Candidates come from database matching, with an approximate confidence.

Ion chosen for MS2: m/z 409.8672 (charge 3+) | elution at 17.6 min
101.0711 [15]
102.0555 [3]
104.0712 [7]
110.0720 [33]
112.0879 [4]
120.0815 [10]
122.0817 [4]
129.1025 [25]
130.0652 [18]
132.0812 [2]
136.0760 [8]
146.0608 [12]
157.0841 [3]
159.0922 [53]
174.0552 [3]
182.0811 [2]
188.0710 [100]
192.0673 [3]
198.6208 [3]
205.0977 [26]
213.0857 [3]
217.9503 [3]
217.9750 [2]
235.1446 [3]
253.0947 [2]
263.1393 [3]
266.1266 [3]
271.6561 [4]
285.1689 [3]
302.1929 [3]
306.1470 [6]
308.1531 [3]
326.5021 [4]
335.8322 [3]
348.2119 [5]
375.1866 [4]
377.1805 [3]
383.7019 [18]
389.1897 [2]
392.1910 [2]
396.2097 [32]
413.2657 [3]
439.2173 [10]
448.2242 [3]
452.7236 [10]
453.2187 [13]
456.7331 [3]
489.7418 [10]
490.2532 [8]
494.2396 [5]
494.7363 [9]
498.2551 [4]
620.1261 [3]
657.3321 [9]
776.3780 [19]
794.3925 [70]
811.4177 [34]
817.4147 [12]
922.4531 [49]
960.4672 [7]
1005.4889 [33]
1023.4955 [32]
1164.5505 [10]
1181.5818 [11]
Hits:
  RQKEDHQTW [very high, 99%]
PTMs: none
Elemental formula: C52H78N18O17
Calculated monoisotopic mass: 1226.5792 Da
Mass error: +0.4 ppm
Protein: Solute carrier family 12 member 5 (SLC12A5, Q9H2X9)
Location: 803-811
Protein's organism: Homo sapiens
Measured neutral mass: 1226.580 Da
Residues the ladder does not order: R1-Q2
Labelled peaks: 794.3925 b(6) | 159.0922 imm. W | 922.4531 b(7) | 1005.4889 b(8)-H2O | 110.0720 imm. H | 1023.4955 b(8) | 205.0977 y(1) | 776.3780 b(6)-H2O | 101.0711 imm. Q | 453.2187 b(7)-NH3++ | 452.7236 b(7)-H2O++ | 657.3321 b(5) | 306.1470 y(2) | 271.6561 b(4)++ | 112.0879 imm. R-NH3 | 198.6208 b(3)-NH3++ | 266.1266 int(HQ) | 285.1689 b(2) | 263.1393 b(4)-NH3++ | 413.2657 b(3) | 102.0555 imm. E | 253.0947 int(DH) | 389.1897 b(6)-NH3++

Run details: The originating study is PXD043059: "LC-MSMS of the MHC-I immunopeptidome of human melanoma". Material from Homo sapiens was analysed. Keep in mind that nobody digested this sample with a protease before measuring it. Note that the instrument was orbitrap.